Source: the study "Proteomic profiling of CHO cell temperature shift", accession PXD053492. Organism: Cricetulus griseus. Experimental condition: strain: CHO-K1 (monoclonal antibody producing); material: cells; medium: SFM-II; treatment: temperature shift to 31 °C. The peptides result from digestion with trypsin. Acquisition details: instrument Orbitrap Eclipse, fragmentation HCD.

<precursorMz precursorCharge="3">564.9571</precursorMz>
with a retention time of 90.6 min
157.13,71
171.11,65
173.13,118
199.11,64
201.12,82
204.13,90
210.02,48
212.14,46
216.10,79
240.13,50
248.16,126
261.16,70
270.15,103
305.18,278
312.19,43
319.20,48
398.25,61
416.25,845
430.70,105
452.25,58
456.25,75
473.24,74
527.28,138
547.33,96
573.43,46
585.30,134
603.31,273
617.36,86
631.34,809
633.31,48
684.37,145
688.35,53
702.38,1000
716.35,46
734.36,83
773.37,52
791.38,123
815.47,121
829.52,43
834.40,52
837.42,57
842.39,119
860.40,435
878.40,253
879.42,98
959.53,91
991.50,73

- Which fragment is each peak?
  - y2, 248.16
- y3, 319.20
- y4, 416.25
- y6, 631.34
- y7, 702.38
- y8, 815.47
- y10, 959.53
- b2, 199.11
- b3, 312.19
- b5, 456.25
- b6, 603.31
- b7, 734.36
- b8, 791.38
- b9, 878.40
- b10, 991.50
- y4-H2O, 398.25
- y5-NH3, 527.28
- y7-H2O, 684.37
- b6-H2O, 585.30
- b7-H2O, 716.35
- b8-H2O, 773.37
- b9-H2O, 860.40
- a2, 171.11
- internal SL-CO, 173.13
- internal SL, 201.12
- internal SQ, 216.10
- internal PAT, 270.15
- internal PIGSFM, 633.31

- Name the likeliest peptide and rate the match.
  TPIGSFMGSLASQPATK
Confidence: 98%

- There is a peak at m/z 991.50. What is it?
  It is b10 at m/z 991.50: the first 10 residues (TPIGSFMGSL), charge 1+.

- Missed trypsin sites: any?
  None.

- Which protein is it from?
  Acetyl-CoA acetyltransferase, mitochondrial (Acat1, G3I0C8), residues 47 to 63; number of other genes with the same peptide: 1.